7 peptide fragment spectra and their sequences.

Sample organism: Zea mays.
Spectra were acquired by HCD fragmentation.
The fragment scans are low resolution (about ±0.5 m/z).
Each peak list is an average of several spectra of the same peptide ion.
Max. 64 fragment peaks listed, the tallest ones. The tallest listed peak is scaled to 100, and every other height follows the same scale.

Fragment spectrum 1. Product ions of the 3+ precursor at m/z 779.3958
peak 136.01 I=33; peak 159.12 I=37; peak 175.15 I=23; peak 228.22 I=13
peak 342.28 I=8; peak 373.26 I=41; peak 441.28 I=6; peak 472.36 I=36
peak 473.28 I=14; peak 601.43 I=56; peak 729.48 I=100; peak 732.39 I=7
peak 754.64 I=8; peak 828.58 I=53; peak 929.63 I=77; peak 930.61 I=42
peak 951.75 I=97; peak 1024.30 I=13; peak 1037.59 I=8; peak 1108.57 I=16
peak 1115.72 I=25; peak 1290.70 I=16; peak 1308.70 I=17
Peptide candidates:
1) SALYAN[+0.9840]DRESISVTVQEVTPR, 99%
Calculated mass: 2335.1656 Da | Cleavages seen: 12 of 20
Marked peaks: 175.15 [y1+] | 373.26 [y3+] | 472.36 [y4+] | 601.43 [y5+] | 729.48 [y6+] | 828.58 [y7+] | 929.63 [y8+] | 1115.72 [y10+] | 951.75 [y17++] | 159.12 [b2+] | 1108.57 [b10+] | 1308.70 [b12+] | 754.64 [b14++] | 1290.70 [b12-H2O+] | 1024.30 [b19-H2O++ or y18-H2O++] | 136.01 [imm. Y] | 473.28 [y4+ M+1] | 930.61 [y8+ M+1]

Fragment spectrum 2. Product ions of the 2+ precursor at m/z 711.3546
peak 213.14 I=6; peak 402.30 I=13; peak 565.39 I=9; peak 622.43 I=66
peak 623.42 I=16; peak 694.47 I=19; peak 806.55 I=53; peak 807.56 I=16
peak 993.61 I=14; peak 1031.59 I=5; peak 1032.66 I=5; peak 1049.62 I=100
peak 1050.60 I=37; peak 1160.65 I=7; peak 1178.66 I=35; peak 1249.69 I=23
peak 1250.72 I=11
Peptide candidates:
1) TAAEGGELAGYVQR, 99%
Calculated mass: 1420.6947 Da | Cleavages seen: 7 of 13
Marked peaks: 402.30 [y3+] | 565.39 [y4+] | 622.43 [y5+] | 806.55 [y7+] | 1049.62 [y10+] | 1178.66 [y11+] | 1249.69 [y12+] | 1031.59 [y10-H2O+] | 1160.65 [y11-H2O+] | 623.42 [y5+ M+1] | 807.56 [y7+ M+1] | 1050.60 [y10+ M+1] | 1250.72 [y12+ M+1]

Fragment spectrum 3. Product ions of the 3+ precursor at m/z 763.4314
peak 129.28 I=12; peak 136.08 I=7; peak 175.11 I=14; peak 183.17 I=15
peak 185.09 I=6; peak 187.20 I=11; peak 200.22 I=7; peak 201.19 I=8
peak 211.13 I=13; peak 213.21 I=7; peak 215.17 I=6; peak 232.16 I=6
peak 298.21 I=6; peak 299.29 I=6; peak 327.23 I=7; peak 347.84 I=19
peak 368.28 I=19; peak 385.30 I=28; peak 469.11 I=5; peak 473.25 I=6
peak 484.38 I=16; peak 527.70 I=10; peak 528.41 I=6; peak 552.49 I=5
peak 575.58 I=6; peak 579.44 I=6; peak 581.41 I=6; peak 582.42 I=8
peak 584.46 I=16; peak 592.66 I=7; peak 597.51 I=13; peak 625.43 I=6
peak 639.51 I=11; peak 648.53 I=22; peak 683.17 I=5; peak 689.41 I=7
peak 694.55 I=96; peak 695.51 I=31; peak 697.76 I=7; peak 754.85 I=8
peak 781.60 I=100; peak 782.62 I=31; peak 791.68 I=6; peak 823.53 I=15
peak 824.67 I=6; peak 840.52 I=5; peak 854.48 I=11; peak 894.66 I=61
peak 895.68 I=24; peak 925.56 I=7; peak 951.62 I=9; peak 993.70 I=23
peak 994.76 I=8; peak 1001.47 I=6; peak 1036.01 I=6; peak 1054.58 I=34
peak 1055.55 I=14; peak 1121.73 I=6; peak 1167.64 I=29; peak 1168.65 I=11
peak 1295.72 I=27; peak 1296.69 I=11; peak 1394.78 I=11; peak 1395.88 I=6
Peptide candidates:
1) SGSIQLMHAELQVLSPLVPIR, 99%
Calculated mass: 2287.2722 Da | Cleavages seen: 14 of 20
Marked peaks: 175.11 [y1+] | 385.30 [y3+] | 484.38 [y4+] | 597.51 [y5+] | 694.55 [y6+] | 347.84 [y6++] | 781.60 [y7+] | 894.66 [y8+] | 993.70 [y9+] | 1121.73 [y10+] | 232.16 [b3+] | 473.25 [b5+] | 854.48 [b8+] | 925.56 [b9+] | 1054.58 [b10+] | 527.70 [b10++] | 1167.64 [b11+] | 584.46 [b11++] | 1295.72 [b12+] | 648.53 [b12++] | 1394.78 [b13+] | 754.85 [b14++] | 368.28 [y3-NH3+] | 579.44 [y5-H2O+] | 552.49 [y10-H2O++] | 327.23 [b4-H2O+] | 639.51 [b12-H2O++] | 695.51 [y6+ M+1] | 782.62 [y7+ M+1] | 895.68 [y8+ M+1] | 994.76 [y9+ M+1] | 1055.55 [b10+ M+1] | 1168.65 [b11+ M+1] | 1296.69 [b12+ M+1] | 1395.88 [b13+ M+1]

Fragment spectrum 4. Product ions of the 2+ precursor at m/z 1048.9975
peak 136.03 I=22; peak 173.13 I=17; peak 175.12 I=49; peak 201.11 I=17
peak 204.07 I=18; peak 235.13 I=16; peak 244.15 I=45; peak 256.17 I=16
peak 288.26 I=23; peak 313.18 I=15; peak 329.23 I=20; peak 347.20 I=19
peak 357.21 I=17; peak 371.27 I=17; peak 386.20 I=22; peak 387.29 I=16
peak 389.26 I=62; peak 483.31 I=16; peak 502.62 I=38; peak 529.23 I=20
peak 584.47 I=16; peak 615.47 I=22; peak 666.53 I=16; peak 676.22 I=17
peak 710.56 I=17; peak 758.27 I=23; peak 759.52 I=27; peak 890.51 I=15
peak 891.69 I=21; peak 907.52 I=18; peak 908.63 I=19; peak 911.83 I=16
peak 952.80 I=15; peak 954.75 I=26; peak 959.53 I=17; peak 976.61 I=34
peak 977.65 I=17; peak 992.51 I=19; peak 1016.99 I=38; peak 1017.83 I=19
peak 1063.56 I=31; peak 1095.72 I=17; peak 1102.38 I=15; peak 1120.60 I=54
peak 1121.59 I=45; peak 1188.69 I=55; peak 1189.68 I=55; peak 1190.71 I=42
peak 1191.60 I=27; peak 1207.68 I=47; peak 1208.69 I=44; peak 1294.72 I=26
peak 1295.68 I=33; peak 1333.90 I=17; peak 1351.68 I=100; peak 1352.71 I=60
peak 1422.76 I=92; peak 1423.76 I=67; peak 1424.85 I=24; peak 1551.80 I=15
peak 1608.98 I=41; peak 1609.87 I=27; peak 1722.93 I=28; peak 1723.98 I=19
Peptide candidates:
1) SSSINGEAGSSGSGC[+57.0215]GSLLTIR, 99%
Calculated mass: 2095.9804 Da | Cleavages seen: 14 of 21
Marked peaks: 288.26 [y2+] | 389.26 [y3+] | 615.47 [y5+] | 759.52 [y7+] | 976.61 [y9+] | 1063.56 [y10+] | 1120.60 [y11+] | 1207.68 [y12+] | 1294.72 [y13+] | 1351.68 [y14+] | 1422.76 [y15+] | 1551.80 [y16+] | 1608.98 [y17+] | 1722.93 [y18+] | 890.51 [b10+] | 371.27 [y3-H2O+] | 244.15 [b3-H2O+] | 357.21 [b4-H2O+] | 529.23 [b6-NH3+] | 347.20 [a4+] | 175.12 [b2+ or y1+] | 959.53 [y9-NH3+ or b11-H2O+] | 977.65 [y9+ M+1] | 1208.69 [y12+ M+1] | 1352.71 [y14+ M+1] | 1423.76 [y15+ M+1] | 1609.87 [y17+ M+1] | 1723.98 [y18+ M+1]

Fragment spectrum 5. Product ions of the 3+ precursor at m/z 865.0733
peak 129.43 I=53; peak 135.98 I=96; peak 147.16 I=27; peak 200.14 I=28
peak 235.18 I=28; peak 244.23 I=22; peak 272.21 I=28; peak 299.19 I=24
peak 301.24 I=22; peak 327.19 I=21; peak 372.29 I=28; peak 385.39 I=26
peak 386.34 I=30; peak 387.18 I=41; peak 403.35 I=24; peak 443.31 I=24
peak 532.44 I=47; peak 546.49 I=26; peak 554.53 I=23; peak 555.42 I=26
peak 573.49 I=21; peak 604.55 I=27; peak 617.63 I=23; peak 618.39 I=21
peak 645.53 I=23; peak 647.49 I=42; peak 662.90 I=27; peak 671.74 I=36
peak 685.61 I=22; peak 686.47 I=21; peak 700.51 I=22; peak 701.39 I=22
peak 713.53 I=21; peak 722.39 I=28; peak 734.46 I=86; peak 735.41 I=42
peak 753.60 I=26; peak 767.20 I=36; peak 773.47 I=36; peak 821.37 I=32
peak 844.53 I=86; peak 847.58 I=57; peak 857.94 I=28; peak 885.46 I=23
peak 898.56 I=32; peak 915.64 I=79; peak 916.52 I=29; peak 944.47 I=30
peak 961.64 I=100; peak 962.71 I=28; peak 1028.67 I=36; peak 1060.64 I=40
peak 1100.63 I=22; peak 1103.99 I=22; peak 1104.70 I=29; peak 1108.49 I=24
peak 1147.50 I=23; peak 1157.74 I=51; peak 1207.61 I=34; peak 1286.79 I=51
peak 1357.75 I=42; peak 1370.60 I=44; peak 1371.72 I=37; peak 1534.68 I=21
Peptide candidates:
1) VGDDPDTVHGDVYYVNLSTQDVGK, 99%
Calculated mass: 2592.1980 Da | Cleavages seen: 13 of 23
Marked peaks: 147.16 [y1+] | 546.49 [y5+] | 647.49 [y6+] | 734.46 [y7+] | 847.58 [y8+] | 961.64 [y9+] | 1060.64 [y10+] | 1103.99 [y20++] | 272.21 [b3+] | 387.18 [b4+] | 700.51 [b7+] | 1108.49 [b11+] | 1207.61 [b12+] | 604.55 [b12++] | 1370.60 [b13+] | 767.20 [b14++] | 944.47 [y9-NH3+] | 244.23 [a3+] | 135.98 [imm. Y] | 735.41 [y7+ M+1] | 962.71 [y9+ M+1] | 1371.72 [b13+ M+1]

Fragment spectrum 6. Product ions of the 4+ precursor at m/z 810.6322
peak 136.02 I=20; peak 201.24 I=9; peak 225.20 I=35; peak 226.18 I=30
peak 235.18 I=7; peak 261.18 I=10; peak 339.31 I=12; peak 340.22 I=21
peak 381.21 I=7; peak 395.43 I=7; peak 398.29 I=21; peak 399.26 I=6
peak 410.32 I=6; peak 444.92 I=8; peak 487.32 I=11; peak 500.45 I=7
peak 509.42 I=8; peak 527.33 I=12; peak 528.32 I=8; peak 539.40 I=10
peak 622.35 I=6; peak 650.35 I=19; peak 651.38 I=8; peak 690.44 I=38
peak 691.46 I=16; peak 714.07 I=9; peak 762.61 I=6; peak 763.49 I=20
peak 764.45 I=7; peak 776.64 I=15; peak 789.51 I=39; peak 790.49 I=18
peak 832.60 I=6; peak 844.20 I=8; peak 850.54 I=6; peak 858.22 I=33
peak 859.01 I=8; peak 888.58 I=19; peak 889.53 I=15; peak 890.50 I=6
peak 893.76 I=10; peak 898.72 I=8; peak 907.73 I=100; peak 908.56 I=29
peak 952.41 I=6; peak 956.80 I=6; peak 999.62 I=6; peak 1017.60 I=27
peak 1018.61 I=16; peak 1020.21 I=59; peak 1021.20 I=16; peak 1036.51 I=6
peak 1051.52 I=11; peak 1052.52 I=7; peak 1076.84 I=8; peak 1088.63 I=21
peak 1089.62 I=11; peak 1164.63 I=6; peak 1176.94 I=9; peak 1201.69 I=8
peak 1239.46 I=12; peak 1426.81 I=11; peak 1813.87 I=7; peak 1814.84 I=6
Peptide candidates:
1) SHDFYISGESYAGHYVPQLAEVVYEHNK, 99%
Calculated mass: 3238.4996 Da | Cleavages seen: 19 of 27
Marked peaks: 261.18 [y2+] | 398.29 [y3+] | 527.33 [y4+] | 690.44 [y5+] | 789.51 [y6+] | 395.43 [y6++] | 888.58 [y7+] | 444.92 [y7++] | 1017.60 [y8+] | 1088.63 [y9+] | 1201.69 [y10+] | 1426.81 [y12+] | 714.07 [y12++] | 1239.46 [y22++] | 225.20 [b2+] | 340.22 [b3+] | 487.32 [b4+] | 650.35 [b5+] | 850.54 [b7+] | 1036.51 [b9+] | 776.64 [b14++] | 858.22 [b15++] | 1813.87 [b16+] | 907.73 [b16++] | 1020.21 [b18++] | 1076.84 [b19++] | 1176.94 [b21++] | 381.21 [y3-NH3+] | 999.62 [y8-H2O+] | 832.60 [b7-H2O+] | 898.72 [b16-H2O++] | 622.35 [a5+] | 509.42 [y8++ or y4-H2O+] | 763.49 [b6+ or y13++] | 136.02 [imm. Y] | 399.26 [y3+ M+1] | 651.38 [b5+ M+1] | 691.46 [y5+ M+1] | 790.49 [y6+ M+1] | 1018.61 [y8+ M+1] | 1089.62 [y9+ M+1] | 1814.84 [b16+ M+1]

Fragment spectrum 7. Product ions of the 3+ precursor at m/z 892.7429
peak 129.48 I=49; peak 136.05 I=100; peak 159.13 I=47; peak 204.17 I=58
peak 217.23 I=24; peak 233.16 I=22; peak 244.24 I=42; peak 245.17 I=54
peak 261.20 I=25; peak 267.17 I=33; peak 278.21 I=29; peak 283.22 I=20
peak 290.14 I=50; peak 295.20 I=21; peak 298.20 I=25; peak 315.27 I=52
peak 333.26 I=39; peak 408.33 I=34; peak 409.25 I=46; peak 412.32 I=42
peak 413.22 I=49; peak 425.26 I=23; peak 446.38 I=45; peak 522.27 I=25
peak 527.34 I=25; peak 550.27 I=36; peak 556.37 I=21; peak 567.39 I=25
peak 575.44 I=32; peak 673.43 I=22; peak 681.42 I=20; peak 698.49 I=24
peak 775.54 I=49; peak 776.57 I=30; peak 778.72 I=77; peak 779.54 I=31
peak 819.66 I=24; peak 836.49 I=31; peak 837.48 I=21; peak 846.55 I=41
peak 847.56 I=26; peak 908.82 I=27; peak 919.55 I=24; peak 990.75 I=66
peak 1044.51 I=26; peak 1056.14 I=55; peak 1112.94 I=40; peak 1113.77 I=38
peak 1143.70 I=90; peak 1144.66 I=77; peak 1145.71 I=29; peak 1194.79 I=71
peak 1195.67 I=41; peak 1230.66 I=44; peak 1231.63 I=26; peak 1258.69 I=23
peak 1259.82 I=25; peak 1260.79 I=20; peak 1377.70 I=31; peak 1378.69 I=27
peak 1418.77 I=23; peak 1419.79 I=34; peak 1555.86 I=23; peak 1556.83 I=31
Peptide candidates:
1) TGMYNMYFIHC[+57.0215]DPSLASLEIEGK, 99%
Calculated mass: 2675.2070 Da | Cleavages seen: 14 of 22
Marked peaks: 204.17 [y2+] | 333.26 [y3+] | 446.38 [y4+] | 575.44 [y5+] | 775.54 [y7+] | 846.55 [y8+] | 1143.70 [y11+] | 1418.77 [y13+] | 1555.86 [y14+] | 778.72 [y14++] | 908.82 [y16++] | 1112.94 [y19++] | 1259.82 [y21++] | 159.13 [b2+] | 290.14 [b3+] | 567.39 [b5+] | 550.27 [b5-NH3+] | 425.26 [a4+] | 1258.69 [y12+ or b10+] | 136.05 [imm. Y] | 776.57 [y7+ M+1] | 847.56 [y8+ M+1] | 1144.66 [y11+ M+1]